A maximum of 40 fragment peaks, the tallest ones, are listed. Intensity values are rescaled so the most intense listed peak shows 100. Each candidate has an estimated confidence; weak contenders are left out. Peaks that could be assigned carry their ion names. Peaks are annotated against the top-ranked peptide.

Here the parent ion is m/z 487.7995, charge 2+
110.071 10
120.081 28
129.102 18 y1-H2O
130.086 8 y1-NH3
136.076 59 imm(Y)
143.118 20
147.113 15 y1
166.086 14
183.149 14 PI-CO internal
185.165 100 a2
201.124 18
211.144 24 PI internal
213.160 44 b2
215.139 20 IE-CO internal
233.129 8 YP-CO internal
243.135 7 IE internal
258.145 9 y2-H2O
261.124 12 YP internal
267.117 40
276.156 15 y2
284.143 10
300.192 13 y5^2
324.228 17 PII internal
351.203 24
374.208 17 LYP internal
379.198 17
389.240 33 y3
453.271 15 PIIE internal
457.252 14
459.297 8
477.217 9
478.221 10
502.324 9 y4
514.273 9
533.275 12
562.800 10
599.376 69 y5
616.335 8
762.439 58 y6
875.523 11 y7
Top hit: VLYPIIEK
Match probability: 0.99
Competing matches: -
Modifications: none | Formula: C48H79N9O12 | Calculated monoisotopic mass: 973.5848 Da | Share of listed intensity explained: 69% | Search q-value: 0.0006 | Order taken from the database: none

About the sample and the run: The digest was prepared with trypsin. Peptides were fragmented with HCD and the spectra were recorded on Orbitrap Exploris 480.